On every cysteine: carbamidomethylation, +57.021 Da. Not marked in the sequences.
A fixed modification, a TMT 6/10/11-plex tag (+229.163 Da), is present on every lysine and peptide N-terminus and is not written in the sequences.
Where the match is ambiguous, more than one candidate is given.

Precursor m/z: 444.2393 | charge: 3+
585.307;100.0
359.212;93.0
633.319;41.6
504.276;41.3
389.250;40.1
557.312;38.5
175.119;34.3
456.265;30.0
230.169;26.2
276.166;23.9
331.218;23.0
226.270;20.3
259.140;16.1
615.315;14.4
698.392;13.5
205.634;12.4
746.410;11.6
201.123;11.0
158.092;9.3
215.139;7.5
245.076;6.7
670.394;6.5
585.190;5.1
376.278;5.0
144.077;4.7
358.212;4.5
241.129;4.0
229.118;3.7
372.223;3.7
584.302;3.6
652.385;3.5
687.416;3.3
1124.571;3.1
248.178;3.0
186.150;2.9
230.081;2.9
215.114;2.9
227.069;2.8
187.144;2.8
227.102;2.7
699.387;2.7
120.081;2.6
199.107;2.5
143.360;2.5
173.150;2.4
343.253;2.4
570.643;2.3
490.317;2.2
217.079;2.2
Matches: {"EPELEDLTR": "99%"}
Precursor error: -1.4 ppm; Backbone bonds with an ion: 8 of 8; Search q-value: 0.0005; Protein match: E3 SUMO-protein ligase RanBP2 (RANBP2, P49792); Protein positions: 413-421; Observed mass: 1329.696 Da; Order taken from the database: none
Annotation:
175.119 → y1
276.166 → y2
389.250 → y3
504.276 → y4
633.319 → y5
746.410 → y6
359.212 → b1
456.265 → b2
585.307 → b3
698.392 → b4
158.092 → y1-17
259.140 → y2-17
372.223 → y3-17
615.315 → y5-18
331.218 → a1
557.312 → a3
670.394 → a4
187.144 → internal-LT-28
199.107 → internal-PE-28
201.123 → internal-DL-28
215.139 → internal-LT
227.102 → internal-PE
229.118 → internal-DL
245.076 → internal-ED
230.169 → tag ion

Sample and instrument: The material is from Homo sapiens. Recorded for this sample: strain: SaOS-2; material: osteosarcoma cells; tmt mix: MST4 overexpression and empty vector control, three replicates each. The digest was prepared with trypsin. Instrument = Orbitrap Fusion; fragmentation = HCD.